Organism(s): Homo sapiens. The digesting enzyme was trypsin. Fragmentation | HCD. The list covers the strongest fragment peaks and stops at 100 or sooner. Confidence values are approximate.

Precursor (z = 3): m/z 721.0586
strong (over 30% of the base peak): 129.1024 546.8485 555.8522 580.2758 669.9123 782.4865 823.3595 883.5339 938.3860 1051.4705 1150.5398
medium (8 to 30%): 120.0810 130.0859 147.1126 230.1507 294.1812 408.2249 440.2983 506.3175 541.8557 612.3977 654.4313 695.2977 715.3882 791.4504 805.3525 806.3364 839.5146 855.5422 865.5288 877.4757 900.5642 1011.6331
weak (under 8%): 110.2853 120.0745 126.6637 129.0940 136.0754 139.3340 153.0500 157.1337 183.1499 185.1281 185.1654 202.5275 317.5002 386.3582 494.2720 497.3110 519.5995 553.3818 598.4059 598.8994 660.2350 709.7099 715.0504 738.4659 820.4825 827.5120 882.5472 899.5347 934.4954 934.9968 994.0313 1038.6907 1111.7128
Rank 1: IAVRLTQTKVIDQDGDNFK (99%)
Theoretical neutral mass: 2160.1539 Da
Error: +0.0 ppm
Intensity explained: 88%
Source protein: Retinol-binding protein 2 (RBP2, P50120)
Protein positions: 33-51
Taxon: Homo sapiens
Residues whose order the peaks leave open: I1-A2, V3-R4, G15-D16
Peak annotations:
- immonium F, 120.0810
- y1-H2O, 129.1024
- y1-NH3, 130.0859
- y1, 147.1126
- a2, 157.1337
- b2, 185.1281
- int. TK, 230.1507
- y2, 294.1812
- y3, 408.2249
- b4, 440.2983
- b9-H2O 2+, 497.3110
- b9 2+, 506.3175
- b10-H2O 2+, 546.8485
- b5, 553.3818
- b10 2+, 555.8522
- y5, 580.2758
- b11 2+, 612.3977
- b6, 654.4313
- b12 2+, 669.9123
- y6, 695.2977
- prec-H2O 3+, 715.0504
- prec-NH3 3+, 715.3882
- b7, 782.4865
- b14 2+, 791.4504
- y7-H2O, 805.3525
- y7-NH3, 806.3364
- y7, 823.3595
- a8, 855.5422
- b8-H2O, 865.5288
- b16 2+, 877.4757
- b8, 883.5339
- b17 2+, 934.4954
- b17 2+ isotope, 934.9968
- y8, 938.3860
- b9, 1011.6331
- y9, 1051.4705
- y10, 1150.5398